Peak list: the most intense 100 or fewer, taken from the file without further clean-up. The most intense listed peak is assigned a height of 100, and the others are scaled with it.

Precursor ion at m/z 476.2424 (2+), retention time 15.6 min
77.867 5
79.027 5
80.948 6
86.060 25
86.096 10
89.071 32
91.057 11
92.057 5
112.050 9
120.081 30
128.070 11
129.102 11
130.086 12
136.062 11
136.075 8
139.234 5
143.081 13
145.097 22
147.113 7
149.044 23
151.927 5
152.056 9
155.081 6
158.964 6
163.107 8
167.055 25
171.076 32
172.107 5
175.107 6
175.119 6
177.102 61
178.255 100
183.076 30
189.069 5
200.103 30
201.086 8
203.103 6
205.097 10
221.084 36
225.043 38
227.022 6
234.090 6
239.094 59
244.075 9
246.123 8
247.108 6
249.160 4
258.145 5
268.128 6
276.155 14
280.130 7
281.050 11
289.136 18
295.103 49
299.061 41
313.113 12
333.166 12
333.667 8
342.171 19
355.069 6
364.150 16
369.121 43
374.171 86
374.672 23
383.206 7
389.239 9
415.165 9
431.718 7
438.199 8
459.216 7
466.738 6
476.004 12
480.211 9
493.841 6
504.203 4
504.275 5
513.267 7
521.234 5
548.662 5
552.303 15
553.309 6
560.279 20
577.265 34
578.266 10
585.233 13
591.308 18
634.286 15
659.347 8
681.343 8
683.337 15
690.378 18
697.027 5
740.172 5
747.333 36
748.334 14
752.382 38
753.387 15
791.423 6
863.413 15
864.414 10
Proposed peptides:
#1 AQAEYIEK - 90%
Modified residues: none
Molecular formula: C42H66N10O15
Calculated mass: 950.4709 Da
Error: -0.7 ppm
Cleavages seen: 6 of 7
From protein: Propionyl-CoA carboxylase beta chain, mitochondrial (PCCB, P05166)
Location: 482-489
Species: Homo sapiens
Neutral mass: 950.470 Da
Cleavage: one end was not made by the enzyme
Residues the ladder does not order: A1-Q2
Fragment assignments: 147.113 (y1), 276.155 (y2), 389.239 (y3), 552.303 (y4), 681.343 (y5), 752.382 (y6), 200.103 (b2), 129.102 (y1-H2O), 130.086 (y1-NH3), 258.145 (y2-H2O), 863.413 (y7-NH3), 431.718 (y7-H2O^2+), 183.076 (b2-NH3), 172.107 (a2), 86.096 (Imm-L/I), 136.075 (Imm-Y), 553.309 (y4 iso1), 753.387 (y6 iso1), 864.414 (y7-NH3 iso1)

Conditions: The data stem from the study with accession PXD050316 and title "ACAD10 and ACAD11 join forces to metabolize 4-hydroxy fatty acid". Biological source: Homo sapiens. Sample conditions: material: cell lysate affinity pull-down; extract: anti-HA pull-down. The sample was digested using trypsin. MS2 spectra: HCD, acquired on Orbitrap Fusion Lumos.